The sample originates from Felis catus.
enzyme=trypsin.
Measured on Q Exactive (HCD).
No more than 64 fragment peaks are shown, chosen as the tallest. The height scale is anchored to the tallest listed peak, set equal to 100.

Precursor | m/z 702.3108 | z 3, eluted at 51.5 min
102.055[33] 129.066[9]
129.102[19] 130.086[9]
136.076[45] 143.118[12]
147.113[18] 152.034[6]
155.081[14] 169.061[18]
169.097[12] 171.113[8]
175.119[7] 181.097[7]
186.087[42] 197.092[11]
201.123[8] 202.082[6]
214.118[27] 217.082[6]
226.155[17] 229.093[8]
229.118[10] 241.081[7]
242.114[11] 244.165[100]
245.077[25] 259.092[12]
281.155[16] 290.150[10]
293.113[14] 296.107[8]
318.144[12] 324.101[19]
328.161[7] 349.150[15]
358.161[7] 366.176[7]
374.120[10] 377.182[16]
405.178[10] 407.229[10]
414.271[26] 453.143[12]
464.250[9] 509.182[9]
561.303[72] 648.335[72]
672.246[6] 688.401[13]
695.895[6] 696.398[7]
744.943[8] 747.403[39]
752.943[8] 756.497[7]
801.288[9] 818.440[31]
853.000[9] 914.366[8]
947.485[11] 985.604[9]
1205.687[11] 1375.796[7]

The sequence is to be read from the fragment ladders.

For precursor m/z 702.3108 and charge 3+: neutral mass 2103.911 Da.

y series, read from the C-terminus, beginning at water plus a proton (19.018):
y1 147.113: +128.095 = K
y2 244.165: +97.052 = P
y3 407.229: +163.064 = Y
y4 464.250: +57.021 = G
y5 561.303: +97.053 = P
y6 648.335: +87.032 = S
y7 747.403: +99.068 = V
y8 818.440: +71.037 = A
y9 947.485: +129.045 = E
Delta (MH+ - last y): 1157.43 = an unassigned stretch

b series read N-terminus first; origin at a proton (1.007):
b2 186.087: +185.080 = a gap that fits A + N, or G + Q (order open)
b3 349.150: +163.063 = Y
b4 509.182: +160.032 = C(+57.02)
b5 672.246: +163.064 = Y
b6 801.288: +129.042 = E
b7 914.366: +113.078 = L/I

Joining the ladders at b 914.366 and y 947.485: 244.07 = a gap that fits D + E, or M(+15.99) + P (order open)

That gives [185.080 Da]YC[+57.0215]YEL[244.07 Da]EAVSPGYPK; these steps do not settle the rest. L stands for leucine or isoleucine, which have the same mass.

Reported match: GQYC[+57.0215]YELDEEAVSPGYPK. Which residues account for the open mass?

The gap of 185.080 is GQ, calculated 185.080.
The gap of 244.07 is DE, calculated 244.070.
The peptide's calculated mass is 2103.910 Da.

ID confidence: almost certain, 99%
Peak identities: 147.113 is y(1) | 244.165 is y(2) | 407.229 is y(3) | 464.250 is y(4) | 561.303 is y(5) | 281.155 is y(5)^2 | 648.335 is y(6) | 747.403 is y(7) | 818.440 is y(8) | 947.485 is y(9) | 186.087 is b(2) | 349.150 is b(3) | 509.182 is b(4) | 672.246 is b(5) | 801.288 is b(6) | 914.366 is b(7) | 129.102 is y(1)-H2O | 130.086 is y(1)-NH3 | 226.155 is y(2)-H2O | 169.061 is b(2)-NH3 | 143.118 is int AV-CO | 155.081 is int PG | 171.113 is int AV | 201.123 is int LD-CO | 217.082 is int DE-CO | 229.118 is int LD | 241.081 is int EE-H2O | 242.114 is int SPG | 245.077 is int DE | 259.092 is int EE | 293.113 is int YE | 296.107 is int YC[+57.0215]-CO | 318.144 is int PGY | 324.101 is int YC[+57.0215] | 358.161 is int ELD | 374.120 is int DEE | 405.178 is int SPGY | 453.143 is int C[+57.0215]YE | 102.055 is imm E | 136.076 is imm Y